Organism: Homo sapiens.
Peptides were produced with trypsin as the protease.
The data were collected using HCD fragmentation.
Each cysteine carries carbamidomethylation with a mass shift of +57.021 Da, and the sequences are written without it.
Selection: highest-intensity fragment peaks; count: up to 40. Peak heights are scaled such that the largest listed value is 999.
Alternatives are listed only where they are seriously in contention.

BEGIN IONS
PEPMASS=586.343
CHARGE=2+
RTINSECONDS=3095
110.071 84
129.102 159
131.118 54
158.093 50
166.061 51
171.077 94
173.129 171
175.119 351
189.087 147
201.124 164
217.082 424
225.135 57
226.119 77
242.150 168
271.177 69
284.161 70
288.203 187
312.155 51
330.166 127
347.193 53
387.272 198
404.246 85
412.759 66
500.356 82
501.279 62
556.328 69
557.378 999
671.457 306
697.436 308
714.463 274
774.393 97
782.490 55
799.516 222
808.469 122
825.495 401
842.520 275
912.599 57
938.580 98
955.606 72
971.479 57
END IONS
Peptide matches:
* TDIQR(cit)GLVLR	98%
PTMs: citrullination on R5
Calculated mass: 1170.6721 Da
Bond coverage: 8 of 9
From protein: ATP-dependent 6-phosphofructokinase, liver type (PFKL, P17858)
Taxon: Homo sapiens
Precursor neutral mass: 1170.671 Da
Stretches of unproven order: T1-D2
Peaks accounted for: 175.119 y1, 288.203 y2, 387.272 y3, 500.356 y4, 557.378 y5, 714.463 y6, 842.520 y7, 955.606 y8, 217.082 b2, 330.166 b3, 158.093 y1-NH3, 271.177 y2-NH3, 697.436 y6-NH3, 825.495 y7-NH3, 938.580 y8-NH3, 312.155 b3-H2O, 189.087 a2, 242.150 int IQ